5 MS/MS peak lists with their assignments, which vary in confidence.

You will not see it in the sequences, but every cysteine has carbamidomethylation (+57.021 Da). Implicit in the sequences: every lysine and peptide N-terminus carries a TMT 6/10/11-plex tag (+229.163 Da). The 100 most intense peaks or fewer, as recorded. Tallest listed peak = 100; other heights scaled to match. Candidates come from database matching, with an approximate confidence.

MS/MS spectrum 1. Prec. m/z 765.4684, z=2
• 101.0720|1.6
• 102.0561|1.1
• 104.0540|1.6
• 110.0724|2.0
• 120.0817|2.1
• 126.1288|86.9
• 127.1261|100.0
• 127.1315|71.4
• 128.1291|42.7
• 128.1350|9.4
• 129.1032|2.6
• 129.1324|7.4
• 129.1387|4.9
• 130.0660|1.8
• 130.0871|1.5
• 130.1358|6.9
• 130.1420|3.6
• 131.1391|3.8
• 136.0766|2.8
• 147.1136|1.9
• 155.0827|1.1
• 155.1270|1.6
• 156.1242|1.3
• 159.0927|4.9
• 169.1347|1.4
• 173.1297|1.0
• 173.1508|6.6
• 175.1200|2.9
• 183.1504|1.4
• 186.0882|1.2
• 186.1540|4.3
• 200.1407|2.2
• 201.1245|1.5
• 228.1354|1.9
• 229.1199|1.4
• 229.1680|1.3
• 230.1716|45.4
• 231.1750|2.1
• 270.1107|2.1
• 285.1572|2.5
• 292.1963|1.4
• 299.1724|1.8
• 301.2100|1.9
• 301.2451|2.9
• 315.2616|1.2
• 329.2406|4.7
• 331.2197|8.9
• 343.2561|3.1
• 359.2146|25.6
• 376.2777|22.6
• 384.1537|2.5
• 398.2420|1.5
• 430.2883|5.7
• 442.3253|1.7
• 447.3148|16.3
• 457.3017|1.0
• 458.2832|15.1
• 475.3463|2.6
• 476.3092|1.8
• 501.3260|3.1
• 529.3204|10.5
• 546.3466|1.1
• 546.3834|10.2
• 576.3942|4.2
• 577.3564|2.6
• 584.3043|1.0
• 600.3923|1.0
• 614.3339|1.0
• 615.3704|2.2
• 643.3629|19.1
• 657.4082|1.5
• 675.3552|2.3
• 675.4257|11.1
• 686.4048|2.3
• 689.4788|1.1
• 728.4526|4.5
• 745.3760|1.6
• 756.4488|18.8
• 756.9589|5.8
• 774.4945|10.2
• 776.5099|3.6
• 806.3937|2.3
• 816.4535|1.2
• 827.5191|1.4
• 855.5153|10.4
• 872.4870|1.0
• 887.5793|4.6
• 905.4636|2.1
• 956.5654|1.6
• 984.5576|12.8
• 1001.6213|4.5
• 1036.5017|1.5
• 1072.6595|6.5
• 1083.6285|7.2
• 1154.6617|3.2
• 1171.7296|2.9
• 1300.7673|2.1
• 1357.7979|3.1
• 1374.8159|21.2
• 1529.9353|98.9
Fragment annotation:
| m/z | ion |
|---|---|
| 376.2777 | y1 +K |
| 447.3148 | y2 +A |
| 546.3834 | y3 +V |
| 675.4257 | y4 +E |
| 774.4945 | y5 +V |
| 887.5793 | y6 +L |
| 1001.6213 | y7 +N |
| 1072.6595 | y8 +A |
| 1171.7296 | y9 +V |
| 359.2146 | b1 +E |
| 458.2832 | b2 +V |
| 529.3204 | b3 +A |
| 643.3629 | b4 +N |
| 756.4488 | b5 +L |
| 855.5153 | b6 +V |
| 984.5576 | b7 +E |
| 1083.6285 | b8 +V |
| 1154.6617 | b9 +A |
| 331.2197 | a1 |
| 430.2883 | a2 |
| 501.3260 | a3 |
| 615.3704 | a4 |
| 728.4526 | a5 |
| 827.5191 | a6 |
| 956.5654 | a7 |
| 1529.9353 | parent |
| 186.0882 | internal-AN |
| 200.1407 | internal-NL-CO |
| 201.1245 | internal-VE-CO |
| 228.1354 | internal-NL |
| 229.1199 | internal-VE |
| 285.1572 | internal-VAN |
| 299.1724 | internal-ANL |
| 398.2420 | internal-VANL |
| 102.0561 | immonium E |
| 230.1716 | intact tag |
| 126.1288 | reporter ion |
| 127.1261 | reporter ion |
| 127.1315 | reporter ion |
| 128.1291 | reporter ion |
| 128.1350 | reporter ion |
| 129.1324 | reporter ion |
| 129.1387 | reporter ion |
| 130.1358 | reporter ion |
| 130.1420 | reporter ion |
| 131.1391 | reporter ion |
| 231.1750 | intact tag 13C |
Assignment: EVANLVEVAK 99%

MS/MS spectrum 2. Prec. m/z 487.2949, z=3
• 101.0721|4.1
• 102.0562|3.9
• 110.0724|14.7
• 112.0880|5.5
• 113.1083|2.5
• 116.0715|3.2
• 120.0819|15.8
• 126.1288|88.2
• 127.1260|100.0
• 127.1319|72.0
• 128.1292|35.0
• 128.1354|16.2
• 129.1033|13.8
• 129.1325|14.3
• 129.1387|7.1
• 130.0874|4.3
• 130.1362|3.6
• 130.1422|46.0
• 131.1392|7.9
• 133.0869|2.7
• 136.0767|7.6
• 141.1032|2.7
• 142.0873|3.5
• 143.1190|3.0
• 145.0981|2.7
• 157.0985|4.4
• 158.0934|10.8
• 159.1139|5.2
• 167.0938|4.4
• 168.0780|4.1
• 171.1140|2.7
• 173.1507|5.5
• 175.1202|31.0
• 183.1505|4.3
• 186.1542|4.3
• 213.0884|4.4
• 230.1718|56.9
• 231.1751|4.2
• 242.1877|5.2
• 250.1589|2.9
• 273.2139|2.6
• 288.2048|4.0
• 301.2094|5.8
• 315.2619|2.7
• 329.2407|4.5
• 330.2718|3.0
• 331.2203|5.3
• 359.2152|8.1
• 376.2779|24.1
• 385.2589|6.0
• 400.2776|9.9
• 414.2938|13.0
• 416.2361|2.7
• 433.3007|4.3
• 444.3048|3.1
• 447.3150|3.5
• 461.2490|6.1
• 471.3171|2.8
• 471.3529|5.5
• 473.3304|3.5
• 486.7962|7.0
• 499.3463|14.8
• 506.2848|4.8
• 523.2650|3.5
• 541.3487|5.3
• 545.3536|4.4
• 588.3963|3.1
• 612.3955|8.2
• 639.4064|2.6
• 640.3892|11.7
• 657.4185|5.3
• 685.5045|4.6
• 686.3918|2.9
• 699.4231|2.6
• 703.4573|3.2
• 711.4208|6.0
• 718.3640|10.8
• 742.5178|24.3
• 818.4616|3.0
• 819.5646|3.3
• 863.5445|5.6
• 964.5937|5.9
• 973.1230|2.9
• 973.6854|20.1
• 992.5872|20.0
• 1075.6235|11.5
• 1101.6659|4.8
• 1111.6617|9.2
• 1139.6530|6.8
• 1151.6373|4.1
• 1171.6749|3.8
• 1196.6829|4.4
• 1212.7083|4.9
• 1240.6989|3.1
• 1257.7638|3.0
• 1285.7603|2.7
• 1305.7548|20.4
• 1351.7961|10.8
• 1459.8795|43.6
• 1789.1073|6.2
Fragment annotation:
| m/z | ion |
|---|---|
| 175.1202 | y1 +R |
| 288.2048 | y2 +I |
| 385.2589 | y3 +P |
| 742.5178 | y4 +K |
| 1101.6659 | y7 +FPD |
| 359.2152 | b1 +E |
| 506.2848 | b2 +F |
| 718.3640 | b4 +PD |
| 1075.6235 | b5 +K |
| 1285.7603 | b7 +PI |
| 158.0934 | y1-NH3 |
| 331.2203 | a1 |
| 1257.7638 | a7 |
| 1459.8795 | parent |
| 102.0562 | immonium E |
| 112.0880 | immonium R-NH3 |
| 120.0819 | immonium F |
| 230.1718 | intact tag |
| 126.1288 | reporter ion |
| 127.1260 | reporter ion |
| 127.1319 | reporter ion |
| 128.1292 | reporter ion |
| 128.1354 | reporter ion |
| 129.1325 | reporter ion |
| 129.1387 | reporter ion |
| 130.1362 | reporter ion |
| 130.1422 | reporter ion |
| 131.1392 | reporter ion |
| 231.1751 | intact tag 13C |
Assignment: EFPDKPIR 99%

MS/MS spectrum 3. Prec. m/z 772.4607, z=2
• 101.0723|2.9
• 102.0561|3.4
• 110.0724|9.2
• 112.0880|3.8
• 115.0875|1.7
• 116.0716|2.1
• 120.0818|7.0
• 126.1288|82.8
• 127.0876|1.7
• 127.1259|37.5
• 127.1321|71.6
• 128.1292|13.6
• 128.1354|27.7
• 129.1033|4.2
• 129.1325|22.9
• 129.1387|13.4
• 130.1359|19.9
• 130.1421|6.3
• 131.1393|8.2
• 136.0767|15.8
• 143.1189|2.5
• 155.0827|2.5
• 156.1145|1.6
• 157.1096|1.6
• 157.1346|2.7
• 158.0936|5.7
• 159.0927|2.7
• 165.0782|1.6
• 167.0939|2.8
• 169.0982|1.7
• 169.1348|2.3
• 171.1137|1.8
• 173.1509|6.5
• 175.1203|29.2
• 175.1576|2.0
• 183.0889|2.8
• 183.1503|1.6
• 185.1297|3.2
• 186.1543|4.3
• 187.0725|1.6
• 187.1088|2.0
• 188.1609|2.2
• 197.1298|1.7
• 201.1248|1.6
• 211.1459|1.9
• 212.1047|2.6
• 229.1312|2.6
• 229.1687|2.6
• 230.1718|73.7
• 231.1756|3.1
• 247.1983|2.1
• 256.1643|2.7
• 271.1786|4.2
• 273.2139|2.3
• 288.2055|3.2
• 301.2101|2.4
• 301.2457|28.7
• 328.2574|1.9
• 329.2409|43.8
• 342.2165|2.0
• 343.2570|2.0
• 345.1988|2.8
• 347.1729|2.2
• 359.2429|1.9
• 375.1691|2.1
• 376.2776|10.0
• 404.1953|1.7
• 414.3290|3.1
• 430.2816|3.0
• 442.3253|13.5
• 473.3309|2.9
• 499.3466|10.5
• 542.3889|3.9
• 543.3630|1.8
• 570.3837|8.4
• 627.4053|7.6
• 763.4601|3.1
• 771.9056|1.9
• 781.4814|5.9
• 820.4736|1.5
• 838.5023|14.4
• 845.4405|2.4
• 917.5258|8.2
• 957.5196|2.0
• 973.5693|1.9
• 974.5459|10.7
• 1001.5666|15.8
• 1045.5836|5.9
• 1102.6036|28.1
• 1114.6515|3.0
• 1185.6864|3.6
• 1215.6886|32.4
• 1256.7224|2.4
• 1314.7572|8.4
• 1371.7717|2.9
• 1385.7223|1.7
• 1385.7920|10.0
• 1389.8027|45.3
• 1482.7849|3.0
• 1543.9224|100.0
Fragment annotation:
| m/z | ion |
|---|---|
| 175.1203 | y1 +R |
| 288.2055 | y2 +I |
| 359.2429 | y3 +A |
| 430.2816 | y4 +A |
| 543.3630 | y5 +I |
| 820.4736 | y8 +GGY |
| 917.5258 | y9 +P |
| 974.5459 | y10 +G |
| 1045.5836 | y11 +A |
| 1102.6036 | y12 +G |
| 1215.6886 | y13 +I |
| 329.2409 | b1 +V |
| 442.3253 | b2 +I |
| 499.3466 | b3 +G |
| 570.3837 | b4 +A |
| 627.4053 | b5 +G |
| 781.4814 | b7 +PG |
| 838.5023 | b8 +G |
| 1001.5666 | b9 +Y |
| 1114.6515 | b10 +I |
| 1185.6864 | b11 +A |
| 1256.7224 | b12 +A |
| 157.1096 | y1-H2O |
| 158.0936 | y1-NH3 |
| 271.1786 | y2-NH3 |
| 342.2165 | y3-NH3 |
| 957.5196 | y10-NH3 |
| 301.2457 | a1 |
| 414.3290 | a2 |
| 542.3889 | a4 |
| 973.5693 | a9 |
| 1543.9224 | parent |
| 127.0876 | internal-GP-CO |
| 143.1189 | internal-IG-CO |
| 155.0827 | internal-GP |
| 157.1346 | internal-IA-CO |
| 171.1137 | internal-IG |
| 185.1297 | internal-IA |
| 212.1047 | internal-GPG |
| 375.1691 | internal-PGGY |
| 112.0880 | immonium R-NH3 |
| 136.0767 | immonium Y |
| 230.1718 | intact tag |
| 126.1288 | reporter ion |
| 127.1259 | reporter ion |
| 127.1321 | reporter ion |
| 128.1292 | reporter ion |
| 128.1354 | reporter ion |
| 129.1325 | reporter ion |
| 129.1387 | reporter ion |
| 130.1359 | reporter ion |
| 130.1421 | reporter ion |
| 131.1393 | reporter ion |
| 231.1756 | intact tag 13C |
Assignment: VIGAGPGGYIAAIR 99%

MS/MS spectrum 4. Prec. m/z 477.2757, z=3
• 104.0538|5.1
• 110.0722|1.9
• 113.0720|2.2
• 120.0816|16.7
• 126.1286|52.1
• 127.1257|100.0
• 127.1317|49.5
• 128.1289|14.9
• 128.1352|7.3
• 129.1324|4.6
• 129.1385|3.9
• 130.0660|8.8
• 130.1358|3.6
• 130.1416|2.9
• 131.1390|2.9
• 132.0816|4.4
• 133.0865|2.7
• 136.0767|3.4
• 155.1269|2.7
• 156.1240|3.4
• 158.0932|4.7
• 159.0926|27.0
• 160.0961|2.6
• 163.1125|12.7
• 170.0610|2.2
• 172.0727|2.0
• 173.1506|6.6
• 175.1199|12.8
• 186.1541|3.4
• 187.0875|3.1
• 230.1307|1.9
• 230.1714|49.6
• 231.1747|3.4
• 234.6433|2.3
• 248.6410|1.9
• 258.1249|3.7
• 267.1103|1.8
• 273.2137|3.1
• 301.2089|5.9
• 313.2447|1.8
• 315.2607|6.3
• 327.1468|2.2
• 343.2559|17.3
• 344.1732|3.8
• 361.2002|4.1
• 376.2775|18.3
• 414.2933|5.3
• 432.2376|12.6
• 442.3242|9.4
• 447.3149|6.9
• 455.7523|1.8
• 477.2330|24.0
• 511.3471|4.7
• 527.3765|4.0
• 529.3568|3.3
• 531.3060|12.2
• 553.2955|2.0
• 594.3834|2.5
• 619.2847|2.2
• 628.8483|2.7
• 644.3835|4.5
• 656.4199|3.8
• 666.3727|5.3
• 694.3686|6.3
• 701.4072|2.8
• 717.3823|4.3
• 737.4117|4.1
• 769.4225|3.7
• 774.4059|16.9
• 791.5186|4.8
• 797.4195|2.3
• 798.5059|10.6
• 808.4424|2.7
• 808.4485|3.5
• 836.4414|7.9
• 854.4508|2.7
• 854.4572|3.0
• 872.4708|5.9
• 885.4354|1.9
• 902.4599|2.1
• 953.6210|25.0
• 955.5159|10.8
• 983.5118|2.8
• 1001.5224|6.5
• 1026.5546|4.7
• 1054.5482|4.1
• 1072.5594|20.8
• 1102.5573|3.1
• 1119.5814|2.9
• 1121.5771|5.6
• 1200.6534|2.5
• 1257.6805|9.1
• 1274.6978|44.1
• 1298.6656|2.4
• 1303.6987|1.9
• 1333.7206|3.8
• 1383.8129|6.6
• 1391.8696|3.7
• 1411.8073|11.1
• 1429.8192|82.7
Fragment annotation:
| m/z | ion |
|---|---|
| 376.2775 | y1 +K |
| 447.3149 | y2 +A |
| 594.3834 | y3 +F |
| 301.2089 | b1 +A |
| 414.2933 | b2 +L |
| 527.3765 | b3 +L |
| 694.3686 | b4 +E[Cation:Ca] |
| 836.4414 | b6 +AA |
| 983.5118 | b7 +F |
| 1054.5482 | b8 +A |
| 885.4354 | y6-H2O |
| 273.2137 | a1 |
| 666.3727 | a4 |
| 808.4485 | a6 |
| 955.5159 | a7 |
| 1026.5546 | a8 |
| 1429.8192 | parent |
| 120.0816 | immonium F |
| 230.1714 | intact tag |
| 126.1286 | reporter ion |
| 127.1257 | reporter ion |
| 127.1317 | reporter ion |
| 128.1289 | reporter ion |
| 128.1352 | reporter ion |
| 129.1324 | reporter ion |
| 129.1385 | reporter ion |
| 130.1358 | reporter ion |
| 130.1416 | reporter ion |
| 131.1390 | reporter ion |
| 231.1747 | intact tag 13C |
Assignment: ALLEAAFAK and a calcium ion in place of two protons (+37.947 Da), position not fixed by the fragments 40%

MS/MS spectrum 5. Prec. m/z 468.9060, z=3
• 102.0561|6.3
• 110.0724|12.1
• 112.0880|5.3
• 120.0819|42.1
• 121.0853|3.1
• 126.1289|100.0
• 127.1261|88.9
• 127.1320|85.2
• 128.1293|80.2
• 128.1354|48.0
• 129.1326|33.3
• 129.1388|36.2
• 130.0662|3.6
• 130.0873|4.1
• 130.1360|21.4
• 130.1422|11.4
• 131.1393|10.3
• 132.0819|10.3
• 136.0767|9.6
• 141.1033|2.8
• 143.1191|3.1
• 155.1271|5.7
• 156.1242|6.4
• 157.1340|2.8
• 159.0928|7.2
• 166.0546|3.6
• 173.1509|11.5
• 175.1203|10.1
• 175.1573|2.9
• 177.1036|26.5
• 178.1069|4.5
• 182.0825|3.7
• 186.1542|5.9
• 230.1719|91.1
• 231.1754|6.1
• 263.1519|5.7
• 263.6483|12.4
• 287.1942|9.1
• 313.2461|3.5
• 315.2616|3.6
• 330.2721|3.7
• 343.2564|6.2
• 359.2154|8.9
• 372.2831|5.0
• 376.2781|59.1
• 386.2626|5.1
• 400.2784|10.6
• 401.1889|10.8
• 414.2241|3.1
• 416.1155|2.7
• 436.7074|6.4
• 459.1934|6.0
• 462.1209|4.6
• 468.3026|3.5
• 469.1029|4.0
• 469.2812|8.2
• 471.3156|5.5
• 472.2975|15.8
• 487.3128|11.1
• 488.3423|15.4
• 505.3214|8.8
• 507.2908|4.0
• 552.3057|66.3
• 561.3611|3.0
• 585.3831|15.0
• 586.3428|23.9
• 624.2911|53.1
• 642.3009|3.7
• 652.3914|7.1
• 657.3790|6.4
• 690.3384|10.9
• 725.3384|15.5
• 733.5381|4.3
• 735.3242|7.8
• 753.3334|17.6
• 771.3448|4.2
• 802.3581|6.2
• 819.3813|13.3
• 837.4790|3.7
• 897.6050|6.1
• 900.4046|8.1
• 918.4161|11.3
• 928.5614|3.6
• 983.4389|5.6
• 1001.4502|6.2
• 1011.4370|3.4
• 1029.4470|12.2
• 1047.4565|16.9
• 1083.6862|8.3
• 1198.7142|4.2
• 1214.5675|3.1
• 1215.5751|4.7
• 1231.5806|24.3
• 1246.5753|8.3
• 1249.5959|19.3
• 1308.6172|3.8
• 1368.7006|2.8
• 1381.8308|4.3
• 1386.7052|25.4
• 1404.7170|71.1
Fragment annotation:
| m/z | ion |
|---|---|
| 376.2781 | y1 +K |
| 505.3214 | y2 +E |
| 652.3914 | y3 +F |
| 819.3813 | y4 +E[Cation:Ca] |
| 287.1942 | b1 +G |
| 400.2784 | b2 +L |
| 471.3156 | b3 +A |
| 586.3428 | b4 +D |
| 753.3334 | b5 +E[Cation:Ca] |
| 900.4046 | b6 +F |
| 1029.4470 | b7 +E |
| 487.3128 | y2-H2O |
| 802.3581 | y4-NH3 |
| 401.1889 | y4-H2O 2+ |
| 459.1934 | y5-NH3 2+ |
| 735.3242 | b5-H2O |
| 1011.4370 | b7-H2O |
| 372.2831 | a2 |
| 725.3384 | a5 |
| 1001.4502 | a7 |
| 1404.7170 | parent |
| 102.0561 | immonium E |
| 120.0819 | immonium F |
| 230.1719 | intact tag |
| 126.1289 | reporter ion |
| 127.1261 | reporter ion |
| 127.1320 | reporter ion |
| 128.1293 | reporter ion |
| 128.1354 | reporter ion |
| 129.1326 | reporter ion |
| 129.1388 | reporter ion |
| 130.1360 | reporter ion |
| 130.1422 | reporter ion |
| 131.1393 | reporter ion |
| 121.0853 | immonium F 13C |
| 231.1754 | intact tag 13C |
Assignment: GLADEFEK + a calcium ion in place of two protons (+37.947 Da) (site open) 90%

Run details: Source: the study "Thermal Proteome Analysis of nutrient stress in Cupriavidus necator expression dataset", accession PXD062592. In terms of species, the sample is from Cupriavidus necator H16. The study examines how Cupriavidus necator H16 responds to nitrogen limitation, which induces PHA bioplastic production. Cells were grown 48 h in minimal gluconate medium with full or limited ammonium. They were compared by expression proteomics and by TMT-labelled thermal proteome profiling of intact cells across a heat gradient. Protease: trypsin. Instrument = Q Exactive. Fragment m/z values are singly charged equivalents where a charge could be assigned, and as recorded otherwise.